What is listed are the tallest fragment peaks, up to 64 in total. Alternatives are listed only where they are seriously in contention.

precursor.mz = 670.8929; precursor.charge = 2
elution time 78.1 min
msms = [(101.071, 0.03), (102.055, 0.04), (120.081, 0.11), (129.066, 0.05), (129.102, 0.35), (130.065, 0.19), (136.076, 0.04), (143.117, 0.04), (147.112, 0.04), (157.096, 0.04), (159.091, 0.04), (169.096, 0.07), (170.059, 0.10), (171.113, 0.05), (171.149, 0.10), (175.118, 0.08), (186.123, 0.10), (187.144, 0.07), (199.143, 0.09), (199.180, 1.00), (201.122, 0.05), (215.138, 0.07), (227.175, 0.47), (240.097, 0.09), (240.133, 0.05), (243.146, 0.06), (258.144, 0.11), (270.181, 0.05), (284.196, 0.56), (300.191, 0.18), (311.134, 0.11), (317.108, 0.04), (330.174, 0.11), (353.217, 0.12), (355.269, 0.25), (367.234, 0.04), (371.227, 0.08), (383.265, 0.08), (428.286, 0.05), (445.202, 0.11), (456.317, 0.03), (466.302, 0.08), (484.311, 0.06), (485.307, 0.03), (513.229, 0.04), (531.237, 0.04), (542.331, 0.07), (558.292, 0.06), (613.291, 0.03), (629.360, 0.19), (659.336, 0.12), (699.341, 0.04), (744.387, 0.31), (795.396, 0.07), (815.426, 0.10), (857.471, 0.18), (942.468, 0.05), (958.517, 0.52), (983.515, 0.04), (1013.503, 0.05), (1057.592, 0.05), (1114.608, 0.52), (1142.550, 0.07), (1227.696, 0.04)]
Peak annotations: [(300.191, "y3 +PAL"), (428.286, "y4 +K"), (485.307, "y5 +G"), (542.331, "y6 +G"), (629.360, "y7 +S"), (744.387, "y8 +D"), (857.471, "y9 +I"), (958.517, "y10 +T"), (1057.592, "y11 +V"), (1114.608, "y12 +G"), (1227.696, "y13 +I"), (227.175, "b2 +II"), (284.196, "b3 +G"), (383.265, "b4 +V"), (484.311, "b5 +T"), (466.302, "b5-H2O"), (199.180, "a2"), (355.269, "a4"), (456.317, "a5"), (129.102, "internal-GV-CO"), (143.117, "internal-IG-CO"), (157.096, "internal-GV"), (169.096, "internal-PA"), (171.113, "internal-IG"), (186.123, "internal-GK"), (187.144, "internal-TI-CO"), (201.122, "internal-VT"), (215.138, "internal-TI"), (240.133, "internal-GVT-H2O"), (243.146, "internal-GGK"), (258.144, "internal-GVT"), (270.181, "internal-IGV"), (317.108, "internal-DSGG"), (330.174, "internal-SGGK"), (371.227, "internal-IGVT")]
Candidates:
  IIGVTIDSGGKPAL | high, 99%
PTMs: none; Calculated monoisotopic mass: 1339.7711 Da; Error: +0.1 ppm; Matched intensity: 74%; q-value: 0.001; Precursor neutral mass: 1339.771 Da

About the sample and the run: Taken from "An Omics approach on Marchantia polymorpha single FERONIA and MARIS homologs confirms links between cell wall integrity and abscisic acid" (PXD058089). The sample was sourced from Marchantia polymorpha. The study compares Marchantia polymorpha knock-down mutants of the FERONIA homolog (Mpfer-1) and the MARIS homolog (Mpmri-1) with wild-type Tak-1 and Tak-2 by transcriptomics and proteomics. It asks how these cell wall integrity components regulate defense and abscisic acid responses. The sample: run type: fraction series; material: thallus with rhizoids; pooled conditions: Tak-1, Tak-2, Mpfer-1, Mpmri-1; extract: strong cation exchange fractionation; fraction: SCX fraction 6. Digestion protease: trypsin. Mass spectrometer: Q Exactive Plus. Fragmentation method: HCD.